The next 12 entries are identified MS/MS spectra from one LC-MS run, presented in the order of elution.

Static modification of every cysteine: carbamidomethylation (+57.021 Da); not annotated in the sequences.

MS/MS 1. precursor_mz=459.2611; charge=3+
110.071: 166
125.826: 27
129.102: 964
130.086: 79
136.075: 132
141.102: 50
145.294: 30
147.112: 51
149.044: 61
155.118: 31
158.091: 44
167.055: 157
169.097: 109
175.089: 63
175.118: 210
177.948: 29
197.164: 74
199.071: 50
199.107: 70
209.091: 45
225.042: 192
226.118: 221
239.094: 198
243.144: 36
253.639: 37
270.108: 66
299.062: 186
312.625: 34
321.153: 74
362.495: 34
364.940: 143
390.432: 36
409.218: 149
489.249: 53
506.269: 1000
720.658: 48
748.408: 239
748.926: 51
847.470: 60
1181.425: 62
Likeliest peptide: KIDTAVNKPAYR
Confidence: highly likely
Competing matches: none in contention
Calculated mass: 1374.7619 Da
Cleavages seen: 5 of 11
What each peak is: 136.075 is imm(Y), 158.091 is y1-NH3, 175.118 is y1, 253.639 is y4^2, 321.153 is y2-NH3, 409.218 is y3, 506.269 is y4, 748.408 is y6, 847.470 is y7

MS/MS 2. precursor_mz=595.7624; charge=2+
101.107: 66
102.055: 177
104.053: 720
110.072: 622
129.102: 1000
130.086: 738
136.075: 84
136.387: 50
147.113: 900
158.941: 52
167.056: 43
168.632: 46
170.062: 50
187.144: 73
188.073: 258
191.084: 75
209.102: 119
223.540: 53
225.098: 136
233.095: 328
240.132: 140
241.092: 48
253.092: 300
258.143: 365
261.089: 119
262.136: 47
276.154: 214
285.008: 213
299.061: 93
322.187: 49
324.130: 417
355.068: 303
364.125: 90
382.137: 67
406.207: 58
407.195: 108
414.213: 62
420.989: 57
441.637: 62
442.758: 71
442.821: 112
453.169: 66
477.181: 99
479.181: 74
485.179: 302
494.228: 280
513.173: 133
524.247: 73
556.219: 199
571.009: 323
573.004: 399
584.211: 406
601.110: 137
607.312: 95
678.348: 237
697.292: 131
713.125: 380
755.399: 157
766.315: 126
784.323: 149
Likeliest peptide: MEDHAISMEK
Confidence: almost certain
Competing matches: none in contention
Calculated mass: 1189.5107 Da
Cleavages seen: 7 of 9
What each peak is: 101.107 is imm(K), 102.055 is imm(E), 104.053 is imm(M), 110.072 is imm(H), 129.102 is y1-H2O, 130.086 is y1-NH3, 147.113 is y1, 209.102 is int(HA), 225.098 is int(DH-CO), 233.095 is a2, 253.092 is int(DH), 258.143 is y2-H2O, 261.089 is b2, 276.154 is y2, 322.187 is int(HAI), 324.130 is int(DHA), 364.125 is int(EDH-H2O), 382.137 is int(EDH), 407.195 is y3, 453.169 is int(EDHA), 485.179 is a4, 494.228 is y4, 513.173 is b4, 556.219 is a5, 584.211 is b5, 607.312 is y5, 678.348 is y6, 697.292 is b6, 766.315 is b7-H2O, 784.323 is b7

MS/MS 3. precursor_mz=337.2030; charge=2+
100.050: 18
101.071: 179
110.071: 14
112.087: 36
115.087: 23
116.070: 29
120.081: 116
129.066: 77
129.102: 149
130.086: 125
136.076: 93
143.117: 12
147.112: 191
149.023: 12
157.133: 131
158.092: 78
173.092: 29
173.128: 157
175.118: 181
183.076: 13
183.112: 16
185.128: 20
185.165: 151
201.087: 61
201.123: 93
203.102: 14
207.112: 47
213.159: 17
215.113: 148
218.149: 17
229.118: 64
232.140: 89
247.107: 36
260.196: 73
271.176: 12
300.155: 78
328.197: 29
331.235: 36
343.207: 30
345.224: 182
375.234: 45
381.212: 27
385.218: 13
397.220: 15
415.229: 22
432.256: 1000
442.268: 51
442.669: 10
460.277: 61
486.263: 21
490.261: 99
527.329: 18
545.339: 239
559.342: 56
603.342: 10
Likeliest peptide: GAISIGR
Confidence: almost certain
Competing matches: none in contention
Calculated mass: 672.3919 Da
Cleavages seen: 5 of 6
What each peak is: 101.071 is a2, 112.087 is imm(R-NH3), 129.066 is b2, 157.133 is int(AI-CO), 158.092 is y1-NH3, 173.128 is int(IS-CO), 175.118 is y1, 183.112 is int(IS-H2O), 185.128 is int(AI), 201.123 is int(IS), 215.113 is y2-NH3, 232.140 is y2, 328.197 is precursor-H2O^2, 345.224 is y3, 415.229 is y4-NH3, 432.256 is y4, 442.268 is b5, 527.329 is y5-H2O, 545.339 is y5

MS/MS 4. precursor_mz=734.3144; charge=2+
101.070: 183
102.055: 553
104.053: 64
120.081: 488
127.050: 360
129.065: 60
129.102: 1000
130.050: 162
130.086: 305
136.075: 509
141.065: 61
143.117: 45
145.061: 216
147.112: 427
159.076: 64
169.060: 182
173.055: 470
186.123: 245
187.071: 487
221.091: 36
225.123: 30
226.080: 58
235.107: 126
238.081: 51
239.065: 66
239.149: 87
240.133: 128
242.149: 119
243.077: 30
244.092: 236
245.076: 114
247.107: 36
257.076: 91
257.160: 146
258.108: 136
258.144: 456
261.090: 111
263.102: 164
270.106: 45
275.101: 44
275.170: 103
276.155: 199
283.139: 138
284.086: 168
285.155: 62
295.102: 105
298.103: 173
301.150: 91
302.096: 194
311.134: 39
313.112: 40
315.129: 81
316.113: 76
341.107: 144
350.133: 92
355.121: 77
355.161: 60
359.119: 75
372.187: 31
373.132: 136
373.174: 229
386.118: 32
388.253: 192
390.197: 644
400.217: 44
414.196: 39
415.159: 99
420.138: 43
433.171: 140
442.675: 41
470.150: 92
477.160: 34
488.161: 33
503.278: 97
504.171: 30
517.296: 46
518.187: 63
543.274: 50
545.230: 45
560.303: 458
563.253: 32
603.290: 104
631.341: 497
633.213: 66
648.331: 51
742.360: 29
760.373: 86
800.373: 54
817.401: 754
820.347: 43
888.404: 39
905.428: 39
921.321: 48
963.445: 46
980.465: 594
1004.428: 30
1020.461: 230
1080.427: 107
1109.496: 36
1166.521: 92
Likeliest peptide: GDEGEYGEAGINEK
Confidence: almost certain
Competing matches: none in contention
Calculated mass: 1466.6161 Da
Cleavages seen: 12 of 13
What each peak is: 101.070 is int(AG-CO), 102.055 is imm(E), 129.065 is int(AG), 129.102 is y1-H2O, 130.086 is y1-NH3, 136.075 is imm(Y), 145.061 is a2, 147.112 is y1, 159.076 is int(EG-CO), 169.060 is int(EG-H2O), 173.055 is b2, 187.071 is int(EG), 221.091 is int(YG), 226.080 is int(NE-H2O), 242.149 is int(AGI), 244.092 is int(NE), 245.076 is int(DE), 258.108 is int(GEA), 258.144 is y2-H2O, 276.155 is y2, 284.086 is b3-H2O, 285.155 is int(GIN), 298.103 is int(EGE-H2O), 302.096 is b3, 315.129 is int(GEAG), 316.113 is int(EGE), 341.107 is b4-H2O, 350.133 is int(GEY), 359.119 is b4, 372.187 is y3-H2O, 373.174 is y3-NH3, 390.197 is y3, 414.196 is int(GINE), 470.150 is b5-H2O, 488.161 is b5, 503.278 is y4, 543.274 is y5-NH3, 560.303 is y5, 631.341 is y6, 633.213 is b6-H2O, 742.360 is y7-H2O, 760.373 is y7, 800.373 is y8-NH3, 817.401 is y8, 963.445 is y9-NH3, 980.465 is y9, 1109.496 is y10, 1166.521 is y11

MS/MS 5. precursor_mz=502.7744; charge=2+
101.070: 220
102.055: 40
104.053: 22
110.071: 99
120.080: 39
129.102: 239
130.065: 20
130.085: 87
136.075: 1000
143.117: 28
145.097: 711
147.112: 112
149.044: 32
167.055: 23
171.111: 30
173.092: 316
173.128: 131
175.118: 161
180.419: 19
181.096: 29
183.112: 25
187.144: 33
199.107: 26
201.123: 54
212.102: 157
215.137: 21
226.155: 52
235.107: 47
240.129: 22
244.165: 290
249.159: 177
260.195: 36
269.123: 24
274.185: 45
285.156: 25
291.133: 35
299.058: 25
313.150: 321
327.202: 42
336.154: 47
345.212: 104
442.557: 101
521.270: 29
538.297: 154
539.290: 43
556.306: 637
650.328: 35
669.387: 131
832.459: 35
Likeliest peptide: TAYIPNTPK
Confidence: almost certain
Competing matches: none in contention
Calculated mass: 1003.5338 Da
Cleavages seen: 6 of 8
What each peak is: 129.102 is y1-H2O, 130.085 is y1-NH3, 136.075 is imm(Y), 145.097 is a2, 147.112 is y1, 171.111 is int(TP-CO), 173.092 is b2, 181.096 is int(TP-H2O), 199.107 is int(TP), 212.102 is int(PN), 226.155 is y2-H2O, 235.107 is int(AY), 244.165 is y2, 313.150 is int(PNT), 327.202 is y3-H2O, 336.154 is b3, 345.212 is y3, 538.297 is y5-H2O, 556.306 is y5, 669.387 is y6, 832.459 is y7

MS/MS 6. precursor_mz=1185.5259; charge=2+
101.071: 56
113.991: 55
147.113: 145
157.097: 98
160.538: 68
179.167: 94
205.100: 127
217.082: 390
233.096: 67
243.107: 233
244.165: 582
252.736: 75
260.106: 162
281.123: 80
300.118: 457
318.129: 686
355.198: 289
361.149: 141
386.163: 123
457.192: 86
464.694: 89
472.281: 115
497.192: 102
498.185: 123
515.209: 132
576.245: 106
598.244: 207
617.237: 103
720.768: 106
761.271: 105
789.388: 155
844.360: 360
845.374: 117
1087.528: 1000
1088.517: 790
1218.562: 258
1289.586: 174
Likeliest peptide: SETMQNSTTTAMPSNSETVEPK
Confidence: highly likely
Competing matches: none in contention
Calculated mass: 2369.0363 Da
Cleavages seen: 9 of 21
What each peak is: 101.071 is imm(Q), 147.113 is y1, 205.100 is int(TM-CO), 217.082 is b2, 233.096 is int(TM), 243.107 is int(QN), 244.165 is y2, 260.106 is int(MQ), 300.118 is b3-H2O, 318.129 is b3, 355.198 is y3-H2O, 386.163 is int(PSNS), 472.281 is y4, 515.209 is int(PSNSE), 761.271 is b7-NH3, 789.388 is y7, 1087.528 is y10, 1218.562 is y11, 1289.586 is y12

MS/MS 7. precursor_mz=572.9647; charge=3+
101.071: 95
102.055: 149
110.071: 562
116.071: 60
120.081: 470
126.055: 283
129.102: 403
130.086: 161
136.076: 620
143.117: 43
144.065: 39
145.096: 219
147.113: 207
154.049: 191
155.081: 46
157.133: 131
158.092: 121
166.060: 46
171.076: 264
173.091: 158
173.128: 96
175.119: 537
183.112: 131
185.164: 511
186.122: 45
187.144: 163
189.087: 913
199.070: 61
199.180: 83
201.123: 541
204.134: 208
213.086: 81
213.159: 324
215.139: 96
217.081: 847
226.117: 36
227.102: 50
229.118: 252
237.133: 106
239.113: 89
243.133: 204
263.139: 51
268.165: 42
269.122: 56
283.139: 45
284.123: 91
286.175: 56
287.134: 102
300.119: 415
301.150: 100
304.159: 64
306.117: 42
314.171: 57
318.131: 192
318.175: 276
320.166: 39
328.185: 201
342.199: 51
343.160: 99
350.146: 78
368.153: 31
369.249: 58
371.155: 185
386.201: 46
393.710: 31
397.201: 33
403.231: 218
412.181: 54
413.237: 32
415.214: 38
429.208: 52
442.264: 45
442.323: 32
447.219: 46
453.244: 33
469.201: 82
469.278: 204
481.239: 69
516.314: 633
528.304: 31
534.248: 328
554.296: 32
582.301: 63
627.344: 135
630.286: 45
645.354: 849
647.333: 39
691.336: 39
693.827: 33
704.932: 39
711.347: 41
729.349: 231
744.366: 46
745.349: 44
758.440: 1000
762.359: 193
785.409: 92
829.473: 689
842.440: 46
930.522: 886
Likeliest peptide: VYVHTELIDISENGK
Confidence: almost certain
Competing matches: none in contention
Calculated mass: 1715.8730 Da
Cleavages seen: 10 of 14
What each peak is: 102.055 is imm(E), 110.071 is imm(H), 129.102 is y1-H2O, 130.086 is y1-NH3, 136.076 is imm(Y), 147.113 is y1, 186.122 is y2-H2O, 204.134 is y2, 263.139 is b2, 301.150 is y3-NH3, 318.175 is y3, 429.208 is y4-H2O, 447.219 is y4, 534.248 is y5, 582.301 is b5-H2O, 647.333 is y6, 711.347 is b6-H2O, 729.349 is b6, 762.359 is y7, 842.440 is b7
Likely interfering peptide: SETALELVER, charge 2, m/z 573.80; its peaks: 175.119 is y1, 217.081 is b2, 304.159 is y2, 318.131 is b3, 403.231 is y3, 516.314 is y4, 645.354 is y5, 758.440 is y6, 829.473 is y7, 930.522 is y8

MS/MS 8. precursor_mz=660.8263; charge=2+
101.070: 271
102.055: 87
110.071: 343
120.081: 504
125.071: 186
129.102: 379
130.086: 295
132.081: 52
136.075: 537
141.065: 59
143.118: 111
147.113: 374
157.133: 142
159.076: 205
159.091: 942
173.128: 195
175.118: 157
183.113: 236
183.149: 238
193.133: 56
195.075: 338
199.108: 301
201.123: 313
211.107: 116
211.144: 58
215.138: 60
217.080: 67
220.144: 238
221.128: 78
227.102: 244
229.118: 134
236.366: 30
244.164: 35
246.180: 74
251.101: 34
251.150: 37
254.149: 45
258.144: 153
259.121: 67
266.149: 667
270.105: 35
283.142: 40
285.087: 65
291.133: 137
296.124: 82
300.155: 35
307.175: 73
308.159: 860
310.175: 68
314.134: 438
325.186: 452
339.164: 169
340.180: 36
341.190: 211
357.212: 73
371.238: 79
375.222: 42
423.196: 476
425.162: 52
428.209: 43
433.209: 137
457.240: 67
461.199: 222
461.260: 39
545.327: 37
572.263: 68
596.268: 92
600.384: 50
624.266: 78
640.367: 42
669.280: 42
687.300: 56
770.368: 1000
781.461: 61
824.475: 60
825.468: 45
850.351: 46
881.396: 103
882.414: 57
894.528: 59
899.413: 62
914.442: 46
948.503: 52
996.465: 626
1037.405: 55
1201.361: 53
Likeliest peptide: NPLPEPTDFYK
Confidence: almost certain
Competing matches: none in contention
Calculated mass: 1319.6398 Da
Cleavages seen: 7 of 10
What each peak is: 102.055 is imm(E), 120.081 is imm(F), 129.102 is y1-H2O, 130.086 is y1-NH3, 136.075 is imm(Y), 147.113 is y1, 195.075 is b2-NH3, 296.124 is int(PTD-H2O), 307.175 is b3-H2O, 308.159 is b3-NH3, 310.175 is y2, 314.134 is int(PTD), 325.186 is b3, 457.240 is y3, 461.199 is int(PTDF), 572.263 is y4, 624.266 is int(PTDFY), 687.300 is int(PEPTDF), 770.368 is y6, 881.396 is y7-H2O, 899.413 is y7, 996.465 is y8

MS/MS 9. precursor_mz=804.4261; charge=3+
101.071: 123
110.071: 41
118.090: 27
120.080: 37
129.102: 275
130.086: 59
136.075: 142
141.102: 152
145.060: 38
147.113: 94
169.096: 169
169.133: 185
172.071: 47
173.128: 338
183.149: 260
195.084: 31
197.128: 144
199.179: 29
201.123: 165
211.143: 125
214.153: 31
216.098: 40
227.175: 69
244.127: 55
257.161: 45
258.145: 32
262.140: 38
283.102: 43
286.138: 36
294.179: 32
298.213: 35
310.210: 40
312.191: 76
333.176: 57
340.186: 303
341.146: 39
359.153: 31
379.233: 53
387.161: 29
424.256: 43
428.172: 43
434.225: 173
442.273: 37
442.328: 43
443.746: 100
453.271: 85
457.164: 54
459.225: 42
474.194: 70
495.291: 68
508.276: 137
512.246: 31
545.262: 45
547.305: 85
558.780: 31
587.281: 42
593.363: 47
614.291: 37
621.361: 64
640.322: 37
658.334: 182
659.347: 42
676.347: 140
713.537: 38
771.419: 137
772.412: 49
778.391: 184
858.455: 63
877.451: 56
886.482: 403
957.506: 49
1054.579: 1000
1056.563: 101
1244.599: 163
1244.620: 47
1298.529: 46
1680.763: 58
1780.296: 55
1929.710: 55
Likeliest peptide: KDDVSILSSGNQLPAPIEITADK
Confidence: almost certain
Competing matches: none in contention
Calculated mass: 2410.2591 Da
Cleavages seen: 17 of 22
What each peak is: 101.071 is imm(Q), 129.102 is y1-H2O, 130.086 is y1-NH3, 147.113 is y1, 244.127 is b2, 262.140 is y2, 333.176 is y3, 340.186 is int(PIE), 341.146 is b3-H2O, 359.153 is b3, 379.233 is int(LPAP), 387.161 is int(SGNQ), 434.225 is y4, 443.746 is y8^2, 453.271 is int(PIEI), 508.276 is int(PAPIE), 545.262 is b5, 547.305 is y5, 558.780 is b11^2, 614.291 is b12-NH3^2, 621.361 is int(PAPIEI), 640.322 is b6-H2O, 658.334 is b6, 676.347 is y6, 771.419 is b7, 772.412 is y7-NH3, 858.455 is b8, 886.482 is y8, 957.506 is y9, 1054.579 is y10, 1244.620 is b12

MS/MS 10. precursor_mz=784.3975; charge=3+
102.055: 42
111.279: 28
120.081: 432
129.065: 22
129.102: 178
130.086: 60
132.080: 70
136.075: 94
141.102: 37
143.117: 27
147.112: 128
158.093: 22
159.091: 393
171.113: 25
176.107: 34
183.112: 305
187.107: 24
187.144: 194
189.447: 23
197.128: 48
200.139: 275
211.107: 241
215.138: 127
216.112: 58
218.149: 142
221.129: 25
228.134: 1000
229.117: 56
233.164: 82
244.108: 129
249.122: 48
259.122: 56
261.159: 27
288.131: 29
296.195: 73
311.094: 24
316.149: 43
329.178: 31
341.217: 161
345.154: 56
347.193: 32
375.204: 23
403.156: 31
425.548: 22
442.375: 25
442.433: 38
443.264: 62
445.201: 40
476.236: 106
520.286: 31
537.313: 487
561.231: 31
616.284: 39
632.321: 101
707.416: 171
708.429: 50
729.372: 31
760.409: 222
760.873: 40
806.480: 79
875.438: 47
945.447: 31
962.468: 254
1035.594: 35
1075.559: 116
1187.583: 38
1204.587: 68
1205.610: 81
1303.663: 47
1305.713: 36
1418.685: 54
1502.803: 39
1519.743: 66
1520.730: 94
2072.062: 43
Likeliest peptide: LNLFTGWTDVELSDKGVEEAK
Confidence: almost certain
Competing matches: none in contention
Calculated mass: 2350.1693 Da
Cleavages seen: 15 of 20
What each peak is: 102.055 is imm(E), 120.081 is imm(F), 129.102 is y1-H2O, 130.086 is y1-NH3, 147.112 is y1, 159.091 is imm(W), 200.139 is a2, 211.107 is b2-NH3, 216.112 is int(GW-CO), 218.149 is y2, 221.129 is int(FT-CO), 228.134 is b2, 229.117 is int(VE), 233.164 is int(LF-CO), 244.108 is int(GW), 249.122 is int(FT), 261.159 is int(LF), 288.131 is int(WT), 316.149 is int(TDV), 329.178 is y3-H2O, 341.217 is b3, 345.154 is int(TGW), 347.193 is y3, 476.236 is y4, 632.321 is y6, 760.409 is y7, 875.438 is y8, 945.447 is y9-NH3, 962.468 is y9, 1075.559 is y10, 1187.583 is y11-NH3, 1204.587 is y11, 1303.663 is y12, 1418.685 is y13, 1519.743 is y14

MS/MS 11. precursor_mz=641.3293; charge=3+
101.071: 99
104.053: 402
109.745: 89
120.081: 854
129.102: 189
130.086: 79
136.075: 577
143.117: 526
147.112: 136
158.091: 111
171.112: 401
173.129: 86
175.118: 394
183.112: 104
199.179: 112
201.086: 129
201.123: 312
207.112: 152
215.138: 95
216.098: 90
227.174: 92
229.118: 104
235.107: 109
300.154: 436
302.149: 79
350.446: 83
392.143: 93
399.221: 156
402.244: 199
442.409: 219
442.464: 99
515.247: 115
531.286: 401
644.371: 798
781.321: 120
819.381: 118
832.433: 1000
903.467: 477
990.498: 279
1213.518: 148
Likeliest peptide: VAEVSFADISAGMLEQVR
Confidence: almost certain
Competing matches: none in contention
Calculated mass: 1920.9615 Da
Cleavages seen: 11 of 17
What each peak is: 101.071 is imm(Q), 104.053 is imm(M), 120.081 is imm(F), 143.117 is a2, 158.091 is y1-NH3, 171.112 is b2, 173.129 is int(IS-CO), 175.118 is y1, 183.112 is int(IS-H2O), 201.086 is int(AE), 201.123 is int(IS), 207.112 is int(SF-CO), 216.098 is int(SAG), 229.118 is int(EV), 235.107 is int(SF), 300.154 is b3, 399.221 is b4, 402.244 is y3, 531.286 is y4, 644.371 is y5, 819.381 is b8, 832.433 is y7, 903.467 is y8, 990.498 is y9

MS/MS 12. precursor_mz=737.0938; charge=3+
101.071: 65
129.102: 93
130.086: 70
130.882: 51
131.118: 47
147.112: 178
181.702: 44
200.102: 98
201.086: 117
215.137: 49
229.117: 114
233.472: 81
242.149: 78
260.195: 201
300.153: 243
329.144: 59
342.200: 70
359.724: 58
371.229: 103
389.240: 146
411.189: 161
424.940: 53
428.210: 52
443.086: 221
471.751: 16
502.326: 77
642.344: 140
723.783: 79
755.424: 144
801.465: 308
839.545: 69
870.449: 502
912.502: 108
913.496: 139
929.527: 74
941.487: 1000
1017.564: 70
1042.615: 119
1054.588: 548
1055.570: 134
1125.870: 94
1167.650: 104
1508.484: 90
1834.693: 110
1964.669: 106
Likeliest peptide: KGIDDLLDAILLQAEVLELK
Confidence: almost certain
Competing matches: none in contention
Calculated mass: 2208.2617 Da
Cleavages seen: 12 of 19
What each peak is: 101.071 is imm(Q), 129.102 is y1-H2O, 130.086 is y1-NH3, 147.112 is y1, 200.102 is int(QA), 201.086 is int(AE), 229.117 is int(ID), 242.149 is int(LQ), 260.195 is y2, 300.153 is int(LDA), 329.144 is int(QAE), 342.200 is int(DLL), 371.229 is y3-H2O, 389.240 is y3, 428.210 is int(QAEV), 502.326 is y4, 642.344 is b6, 755.424 is b7, 801.465 is y7, 870.449 is b8, 912.502 is y8-NH3, 913.496 is a9, 929.527 is y8, 941.487 is b9, 1042.615 is y9, 1054.588 is b10, 1167.650 is b11

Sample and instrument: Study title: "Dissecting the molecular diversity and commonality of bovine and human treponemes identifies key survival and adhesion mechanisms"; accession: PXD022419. Sample conditions: material: cell pellet. Enzyme: trypsin. For these measurements the instrument was Q Exactive.